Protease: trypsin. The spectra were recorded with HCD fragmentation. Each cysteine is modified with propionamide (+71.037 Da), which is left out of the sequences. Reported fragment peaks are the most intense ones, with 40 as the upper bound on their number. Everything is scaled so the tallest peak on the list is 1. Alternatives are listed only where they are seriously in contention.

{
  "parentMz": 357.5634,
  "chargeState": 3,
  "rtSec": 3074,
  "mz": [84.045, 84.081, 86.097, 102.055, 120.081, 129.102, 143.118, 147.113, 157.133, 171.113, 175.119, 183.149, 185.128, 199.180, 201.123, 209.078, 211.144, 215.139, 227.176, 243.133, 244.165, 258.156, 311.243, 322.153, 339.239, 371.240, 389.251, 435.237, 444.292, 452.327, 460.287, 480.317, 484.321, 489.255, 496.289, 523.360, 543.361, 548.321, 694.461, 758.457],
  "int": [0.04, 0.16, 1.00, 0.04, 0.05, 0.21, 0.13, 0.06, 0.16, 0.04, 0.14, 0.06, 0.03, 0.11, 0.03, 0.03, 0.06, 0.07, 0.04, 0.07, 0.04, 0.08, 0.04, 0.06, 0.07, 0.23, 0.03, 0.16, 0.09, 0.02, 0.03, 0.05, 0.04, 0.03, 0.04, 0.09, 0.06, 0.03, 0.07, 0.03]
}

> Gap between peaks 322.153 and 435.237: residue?
The observed gap, 113.084, agrees with the residue mass of leucine or isoleucine (L/I), 113.084.

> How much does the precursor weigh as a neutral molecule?
The neutral mass is 1069.668 Da, from (m/z − 1.00728) × 3.

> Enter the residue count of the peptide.
9 residues long.

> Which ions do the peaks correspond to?
175.119 -> y1 +R; 322.153 -> y2 +M[+15.9949]; 435.237 -> y3 +L; 548.321 -> y4 +I; 758.457 -> y6 +PL; 185.128 -> b2 +AI; 523.360 -> b5 +KPL; 258.156 -> y2-CH4SO; 371.240 -> y3-CH4SO; 484.321 -> y4-CH4SO; 694.461 -> y6-CH4SO; 157.133 -> a2; 183.149 -> PL-CO internal; 199.180 -> LI-CO internal; 211.144 -> PL internal; 227.176 -> LI internal; 339.239 -> IKP internal; 84.081 -> immonium K-NH3; 86.097 -> immonium L/I

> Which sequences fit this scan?
AIKPLILM[+15.9949]R
Estimated confidence: 99%

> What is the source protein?
RNA helicase (PANT1444_LOCUS18692, A0A6T7TRS1, Phaeocystis antarctica), residues 52 to 60 (not unique: other genes encoding it, 1).

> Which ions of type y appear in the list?
y1, y2, y3, y4 and y6.